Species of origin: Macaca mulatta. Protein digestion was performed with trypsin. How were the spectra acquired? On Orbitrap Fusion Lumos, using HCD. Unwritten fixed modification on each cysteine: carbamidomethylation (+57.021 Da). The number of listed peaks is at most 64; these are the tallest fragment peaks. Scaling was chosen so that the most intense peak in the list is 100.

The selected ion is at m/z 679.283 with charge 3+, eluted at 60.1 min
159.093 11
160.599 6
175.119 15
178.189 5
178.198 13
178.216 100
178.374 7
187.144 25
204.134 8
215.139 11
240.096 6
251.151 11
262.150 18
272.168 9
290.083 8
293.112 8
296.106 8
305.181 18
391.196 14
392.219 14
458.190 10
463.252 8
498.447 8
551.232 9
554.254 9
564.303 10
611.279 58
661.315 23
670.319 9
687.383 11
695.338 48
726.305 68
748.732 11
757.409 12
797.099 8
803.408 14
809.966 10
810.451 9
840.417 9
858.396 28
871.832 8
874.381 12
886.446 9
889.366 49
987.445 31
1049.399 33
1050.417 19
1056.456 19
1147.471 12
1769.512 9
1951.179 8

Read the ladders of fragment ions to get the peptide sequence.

Precursor m/z 679.283, charge 3+, neutral mass 2034.827 Da.

Reading the y ions from the C-terminus, with water plus a proton (19.018) as the start:
y1 175.119: +156.101 = R
y2 262.150: +87.031 = S
y3 391.196: +129.046 = E
y4 554.254: +163.058 = Y
y5 611.279: +57.025 = G
y6 726.305: +115.026 = D
y7 889.366: +163.061 = Y
y8 1049.399: +160.033 = C(+57.02)
From the final y ion to the full peptide (MH+): 986.44 = a gap, not read here

b ladder (N-terminus first), start = proton (1.007):
b2 251.151: +250.144 = a gap that fits H + L/I (order open)
b ion 695.338: +444.187 = a gap, not read here
b ion 858.396: +163.058 = Y
b ion 987.445: +129.049 = E
b ion 1147.471: +160.026 = C(+57.02)

What the steps support is {250.144}{444.187}YECYDGYESR; they leave the rest open.

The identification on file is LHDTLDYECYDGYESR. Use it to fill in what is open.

LH weighs 250.143, for the gap of 250.144.
DTLD weighs 444.186, for the gap of 444.187.
Peptide mass: 2034.827 Da (calculated).

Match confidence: 0.99
Peak identities:
* 175.119 = y1
* 187.144 = TL-CO internal
* 215.139 = TL internal
* 251.151 = b2
* 262.150 = y2
* 290.083 = EC internal
* 293.112 = YE internal
* 391.196 = y3
* 554.254 = y4
* 611.279 = y5
* 695.338 = b6
* 726.305 = y6
* 858.396 = b7
* 889.366 = y7
* 987.445 = b8
* 1049.399 = y8
* 1147.471 = b9